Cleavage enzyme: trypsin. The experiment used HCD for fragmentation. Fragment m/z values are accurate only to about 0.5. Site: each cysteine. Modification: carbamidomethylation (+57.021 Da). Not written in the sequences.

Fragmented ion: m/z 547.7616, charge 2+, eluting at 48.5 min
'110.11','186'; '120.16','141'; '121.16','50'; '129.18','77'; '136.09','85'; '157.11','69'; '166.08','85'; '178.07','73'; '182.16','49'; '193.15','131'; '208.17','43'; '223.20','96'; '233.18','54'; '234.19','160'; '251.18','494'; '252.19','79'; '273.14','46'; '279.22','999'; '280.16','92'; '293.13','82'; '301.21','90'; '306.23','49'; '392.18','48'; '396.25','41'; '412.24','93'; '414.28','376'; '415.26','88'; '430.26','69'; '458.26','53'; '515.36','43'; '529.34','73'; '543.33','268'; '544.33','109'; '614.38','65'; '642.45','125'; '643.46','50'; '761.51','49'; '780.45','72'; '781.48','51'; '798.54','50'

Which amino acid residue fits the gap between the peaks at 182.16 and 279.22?
The residue matching the gap of 97.06 is proline (P), residue mass 97.05.

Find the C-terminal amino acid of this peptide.
Residue: tyrosine (Y).

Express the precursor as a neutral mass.
Mass (neutral) 1093.509 Da, computed as (m/z − 1.00728) × 2.

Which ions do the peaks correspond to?
182.16: y1; 279.22: y2; 251.18: b2; 414.28: b3; 543.33: b4; 642.45: b5; 233.18: b2-H2O; 234.19: b2-NH3; 396.25: b3-H2O; 798.54: b7-H2O; 223.20: a2; 515.36: a4; 614.38: a5; 110.11: imm H; 136.09: imm Y; 415.26: b3 13C; 544.33: b4 13C; 643.46: b5 13C

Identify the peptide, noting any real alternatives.
1. LHYEVSSPY (99%)

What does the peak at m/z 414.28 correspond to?
m/z 414.28, ion b3, the first 3 residues (LHY), charge 1+.

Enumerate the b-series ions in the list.
b2, b3, b4 and b5.

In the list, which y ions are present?
y1 and y2.

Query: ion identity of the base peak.
The ion y2 gives the peak at m/z 279.22; it corresponds to the last 2 residues (PY), charge 1+.